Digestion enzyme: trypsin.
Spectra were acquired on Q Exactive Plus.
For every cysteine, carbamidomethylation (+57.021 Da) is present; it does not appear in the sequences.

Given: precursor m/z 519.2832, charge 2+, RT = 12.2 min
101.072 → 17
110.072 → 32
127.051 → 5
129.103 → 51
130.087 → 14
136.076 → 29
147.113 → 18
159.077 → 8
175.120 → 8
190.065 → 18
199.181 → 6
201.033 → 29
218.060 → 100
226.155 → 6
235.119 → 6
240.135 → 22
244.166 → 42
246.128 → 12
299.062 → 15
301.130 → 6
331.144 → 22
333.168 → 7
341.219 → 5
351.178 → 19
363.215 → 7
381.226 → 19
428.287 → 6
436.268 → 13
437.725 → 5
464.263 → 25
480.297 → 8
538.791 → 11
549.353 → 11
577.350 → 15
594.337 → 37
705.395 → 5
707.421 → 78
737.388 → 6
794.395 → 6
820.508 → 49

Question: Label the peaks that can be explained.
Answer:
147.11  y1
244.17  y2
381.23  y3
480.30  y4
594.34  y5
707.42  y6
820.51  y7
218.06  b2
331.14  b3
794.40  b7
129.10  y1-H2O
130.09  y1-NH3
226.16  y2-H2O
363.22  y3-H2O
190.07  a2
235.12  internal-HP
341.22  internal-ILN
351.18  internal-NVH
464.26  internal-LNVH
110.07  Imm-H

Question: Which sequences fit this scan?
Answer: GCILNVHPK
How sure: 0.99

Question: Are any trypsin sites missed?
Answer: Missed sites: 0.

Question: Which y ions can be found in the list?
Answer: y1, y2, y3, y4, y5, y6 and y7.